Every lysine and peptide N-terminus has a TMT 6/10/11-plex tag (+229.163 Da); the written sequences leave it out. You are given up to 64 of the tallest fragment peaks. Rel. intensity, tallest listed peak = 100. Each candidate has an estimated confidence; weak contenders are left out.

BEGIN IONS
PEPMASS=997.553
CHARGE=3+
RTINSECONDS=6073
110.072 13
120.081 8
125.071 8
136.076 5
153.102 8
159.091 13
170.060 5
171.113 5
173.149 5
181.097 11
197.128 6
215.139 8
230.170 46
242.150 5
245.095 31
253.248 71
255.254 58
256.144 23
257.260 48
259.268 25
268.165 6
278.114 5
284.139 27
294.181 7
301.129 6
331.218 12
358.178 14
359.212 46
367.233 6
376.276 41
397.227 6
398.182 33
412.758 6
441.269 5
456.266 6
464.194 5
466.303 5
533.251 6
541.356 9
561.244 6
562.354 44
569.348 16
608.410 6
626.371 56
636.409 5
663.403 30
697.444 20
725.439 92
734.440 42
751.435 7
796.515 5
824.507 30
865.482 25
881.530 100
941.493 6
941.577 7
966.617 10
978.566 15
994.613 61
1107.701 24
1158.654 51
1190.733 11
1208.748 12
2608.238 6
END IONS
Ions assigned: 376.276 = y1 +K, 562.354 = y2 +W, 663.403 = y3 +T, 734.440 = y4 +A, 865.482 = y5 +M, 978.566 = y6 +L, 359.212 = b1 +E, 456.266 = b2 +P, 569.348 = b3 +I, 626.371 = b4 +G, 725.439 = b5 +V, 824.507 = b6 +V, 881.530 = b7 +G, 994.613 = b8 +L, 1107.701 = b9 +I, 1208.748 = b10 +T, 1158.654 = y8-64, 1190.733 = b10-18, 331.218 = a1, 541.356 = a3, 697.444 = a5, 796.515 = a6, 966.617 = a8, 171.113 = internal IG, 197.128 = internal IT-18, 215.139 = internal IT, 245.095 = internal PM[Oxidation], 256.144 = internal PW-28, 268.165 = internal PIG, 278.114 = internal NY, 284.139 = internal PW, 301.129 = internal WN, 358.178 = internal PM[Oxidation]L, 367.233 = internal PIGV, 398.182 = internal PWN, 464.194 = internal WNY, 466.303 = internal PIGVV, 561.244 = internal PWNY, 136.076 = Y immonium, 159.091 = W immonium, 230.170 = whole tag
Putative peptide: EPIGVVGLITPWNYPM[Oxidation]LMATWK (99%)
Modifications: oxidation on M16 | Theoretical neutral mass: 2989.6215 Da | Intensity explained: 75% | Bonds covered: 16 of 21 | Measured neutral mass: 2989.637 Da | Order not shown by the fragments: P11-M16

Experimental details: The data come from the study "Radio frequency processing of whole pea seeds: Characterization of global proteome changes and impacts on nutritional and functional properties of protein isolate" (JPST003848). The sample comes from Lathyrus oleraceus subsp. oleraceus. Yellow pea seeds were treated with radio frequency processing and the protein isolate was analysed by TMT-labelled global proteomics. Runs are fractions of two TMT plexes; the mixed conditions are labelled within each run. Conditions of this sample: material: seed protein isolate. Digest: trypsin. The data come from Q Exactive.